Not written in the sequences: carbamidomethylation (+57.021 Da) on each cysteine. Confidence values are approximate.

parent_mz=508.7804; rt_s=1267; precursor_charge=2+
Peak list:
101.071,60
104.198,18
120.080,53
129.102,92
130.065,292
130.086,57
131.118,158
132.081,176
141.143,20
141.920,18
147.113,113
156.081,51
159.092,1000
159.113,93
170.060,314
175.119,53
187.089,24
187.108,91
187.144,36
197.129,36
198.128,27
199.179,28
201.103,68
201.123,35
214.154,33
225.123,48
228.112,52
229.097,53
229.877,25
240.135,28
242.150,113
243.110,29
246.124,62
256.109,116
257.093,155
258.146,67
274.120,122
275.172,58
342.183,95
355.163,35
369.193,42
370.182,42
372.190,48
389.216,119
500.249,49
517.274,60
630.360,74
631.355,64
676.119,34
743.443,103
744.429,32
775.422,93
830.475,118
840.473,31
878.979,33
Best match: WSLLQNQK, 99%
Mods: none
Chemical formula: C46H73N13O13
Monoisotopic mass: 1015.5451 Da
Precursor error: +1.1 ppm
Share of listed intensity explained: 52%
Cleavages seen: 7 of 7
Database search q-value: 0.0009
Protein match: Keratin, type II cytoskeletal 8 (krt8.L, A0A974DRN8)
Measured neutral mass: 1015.546 Da
Residues the ladder does not order: none
Ion assignments: 101.071 (imm. Q), 129.102 (y1-H2O), 130.086 (y1-NH3), 147.113 (y1), 159.092 (imm. W), 201.123 (int. SL), 214.154 (int. LQ-CO), 242.150 (int. LQ), 243.110 (int. QN), 246.124 (a2), 256.109 (b2-H2O), 258.146 (y2-NH3), 274.120 (b2), 275.172 (y2), 369.193 (b3-H2O), 372.190 (y3-NH3), 389.216 (y3), 500.249 (y4-NH3), 517.274 (y4), 630.360 (y5), 743.443 (y6), 830.475 (y7)

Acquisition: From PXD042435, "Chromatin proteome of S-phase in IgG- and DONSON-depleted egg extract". Sample source (organism): Xenopus laevis. Sample conditions: material: egg extract replicating chromatin; fraction: band 08. Protein digestion was performed with trypsin. Acquisition was done on Orbitrap Fusion Lumos.